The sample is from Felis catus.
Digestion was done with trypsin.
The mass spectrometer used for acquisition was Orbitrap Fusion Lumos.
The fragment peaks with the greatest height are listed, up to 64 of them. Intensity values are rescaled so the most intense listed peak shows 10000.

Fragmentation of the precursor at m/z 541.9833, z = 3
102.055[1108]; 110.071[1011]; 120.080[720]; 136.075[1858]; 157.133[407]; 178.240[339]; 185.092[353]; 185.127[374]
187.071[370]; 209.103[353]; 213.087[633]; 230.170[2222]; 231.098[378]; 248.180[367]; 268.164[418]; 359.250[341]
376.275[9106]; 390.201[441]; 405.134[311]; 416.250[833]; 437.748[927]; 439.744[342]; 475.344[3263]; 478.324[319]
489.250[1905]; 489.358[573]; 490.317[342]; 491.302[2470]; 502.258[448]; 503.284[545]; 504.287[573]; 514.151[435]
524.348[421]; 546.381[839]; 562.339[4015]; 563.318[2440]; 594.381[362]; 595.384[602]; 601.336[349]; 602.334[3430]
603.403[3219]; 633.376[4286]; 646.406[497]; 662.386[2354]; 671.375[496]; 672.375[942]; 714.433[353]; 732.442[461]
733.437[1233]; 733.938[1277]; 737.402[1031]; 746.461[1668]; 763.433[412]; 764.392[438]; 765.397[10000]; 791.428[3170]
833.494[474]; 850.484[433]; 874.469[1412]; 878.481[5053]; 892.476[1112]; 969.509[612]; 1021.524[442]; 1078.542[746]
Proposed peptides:
  (+229.16)-SGDLYILAADK(+229.16) (confidence 99%)
PTMs: a TMT 6/10/11-plex tag on the N-terminus and a TMT 6/10/11-plex tag on K11
Chemical formula: C68[13C]8H124N14[15N]2O22
Explained intensity: 55%
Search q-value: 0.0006
Order not fixed by the main ion series: S1-D3
Peak assignments: 765.40 -> b5; 376.28 -> y1; 878.48 -> b6; 633.38 -> y4; 562.34 -> y3; 602.33 -> b4; 491.30 -> y2; 230.17 -> cleaved tag; 489.25 -> b3; 136.08 -> imm. Y; 746.46 -> y5; 737.40 -> a5; 850.48 -> a6; 157.13 -> internal LA-28; 185.13 -> internal LA; 187.07 -> internal AD; 359.25 -> y1-17
Probably mixed in: (+229.16)-WFVETEGAVK(+229.16) [z=3] - 475.34 -> y2; 546.38 -> y3; 563.32 -> b2; 603.40 -> y4; 662.39 -> b3; 732.44 -> y5; 791.43 -> b4; 833.49 -> y6; 892.48 -> b5; 1021.52 -> b6; 1078.54 -> b7